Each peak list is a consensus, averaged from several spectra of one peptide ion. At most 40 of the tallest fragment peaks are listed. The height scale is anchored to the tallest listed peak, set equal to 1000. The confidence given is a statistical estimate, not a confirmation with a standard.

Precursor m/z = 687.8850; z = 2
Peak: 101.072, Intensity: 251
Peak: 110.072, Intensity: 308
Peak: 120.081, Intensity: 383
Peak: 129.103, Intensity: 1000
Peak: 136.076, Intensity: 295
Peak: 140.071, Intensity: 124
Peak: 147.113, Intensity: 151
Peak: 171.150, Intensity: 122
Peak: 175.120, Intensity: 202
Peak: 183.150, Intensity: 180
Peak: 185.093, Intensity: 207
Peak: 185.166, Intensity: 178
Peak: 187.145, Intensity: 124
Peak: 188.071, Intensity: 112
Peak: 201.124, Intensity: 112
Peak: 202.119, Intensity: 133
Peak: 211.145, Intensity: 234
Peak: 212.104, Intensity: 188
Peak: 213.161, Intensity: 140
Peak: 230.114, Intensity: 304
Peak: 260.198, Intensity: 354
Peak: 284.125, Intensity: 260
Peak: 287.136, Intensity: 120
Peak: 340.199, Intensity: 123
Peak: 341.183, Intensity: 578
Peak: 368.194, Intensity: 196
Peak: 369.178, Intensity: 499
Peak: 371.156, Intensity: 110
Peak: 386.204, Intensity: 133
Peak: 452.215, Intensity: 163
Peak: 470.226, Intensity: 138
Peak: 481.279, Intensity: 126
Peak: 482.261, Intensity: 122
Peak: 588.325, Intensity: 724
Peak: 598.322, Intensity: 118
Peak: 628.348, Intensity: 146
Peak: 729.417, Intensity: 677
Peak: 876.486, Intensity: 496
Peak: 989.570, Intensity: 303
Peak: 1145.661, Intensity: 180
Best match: QTGVIFPADSVKL 99%
Modifications: none
Calculated mass: 1373.7555 Da
Intensity explained: 54%
Species: Escherichia coli
Assigned peaks:
y7	729.417
b4-NH3	369.178
y8	876.486
F immonium	120.081
y2	260.198
b2	230.114
y9	989.570
PAD internal	284.125
a1	101.072
b4-H2O	368.194
b2-H2O	212.104
y11	1145.661
VI-CO internal	185.166
b6-H2O	628.348
VI internal	213.161
PADSV internal	470.226
a2	202.119
b4	386.204
b5-H2O	481.279
b5-NH3	482.261
b3	287.136
PADSVK internal	598.322
PADS internal	371.156

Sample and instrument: The analysed material came from Escherichia coli. Acquired with HCD fragmentation.